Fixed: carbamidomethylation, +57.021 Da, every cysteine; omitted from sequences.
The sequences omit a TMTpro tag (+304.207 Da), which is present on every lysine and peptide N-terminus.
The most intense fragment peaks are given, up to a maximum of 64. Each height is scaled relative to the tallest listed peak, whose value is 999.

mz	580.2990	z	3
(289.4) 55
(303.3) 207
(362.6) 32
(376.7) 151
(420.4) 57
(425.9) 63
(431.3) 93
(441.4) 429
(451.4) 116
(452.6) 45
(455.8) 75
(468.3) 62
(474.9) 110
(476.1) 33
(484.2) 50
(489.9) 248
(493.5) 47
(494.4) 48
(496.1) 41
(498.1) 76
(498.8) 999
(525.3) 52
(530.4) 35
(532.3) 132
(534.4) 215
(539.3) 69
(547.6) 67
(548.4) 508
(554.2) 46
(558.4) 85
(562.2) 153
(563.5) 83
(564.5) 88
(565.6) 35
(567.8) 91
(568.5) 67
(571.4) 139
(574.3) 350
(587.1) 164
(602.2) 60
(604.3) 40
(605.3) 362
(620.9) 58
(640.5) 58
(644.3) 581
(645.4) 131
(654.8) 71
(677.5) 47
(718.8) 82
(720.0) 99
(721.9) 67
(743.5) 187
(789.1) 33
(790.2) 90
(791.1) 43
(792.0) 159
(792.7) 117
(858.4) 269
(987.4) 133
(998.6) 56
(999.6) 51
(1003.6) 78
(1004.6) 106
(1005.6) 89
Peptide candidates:
- YHFEDVGGVQGAR - 99%
Modifications: only the fixed ones
Calculated mass: 1737.8759 Da
From protein: Ran guanine nucleotide release factor (RANGRF, Q9HD47)
Annotated peaks: [(303.3, "y3"), (376.7, "b3++"), (431.3, "y4"), (441.4, "b4++"), (468.3, "b1"), (494.4, "y10++"), (498.8, "b5++"), (530.4, "y5"), (548.4, "b6++"), (567.8, "y11++ or b7-H2O++"), (574.3, "precursor-H2O+++"), (587.1, "y6 or b2-H2O"), (605.3, "b2 or b8++"), (644.3, "y7"), (645.4, "y7 isotope"), (654.8, "b9++"), (718.8, "b10++"), (743.5, "y8"), (858.4, "y9"), (987.4, "y10")]

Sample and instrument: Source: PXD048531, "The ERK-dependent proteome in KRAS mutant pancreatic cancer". The sample comes from Homo sapiens. Experimental condition: material: cultured cells; health: pancreatic ductal adenocarcinoma (KRAS mutant); extract: total peptides (global proteome); multiplexed conditions: SCH772984 1 uM vs vehicle (DMSO), 1 h and 24 h; fraction: 15. Proteins were digested with trypsin. The instrument was Orbitrap Fusion Lumos, and the fragmentation method was CID. The fragment scans are low resolution (about ±0.5 m/z).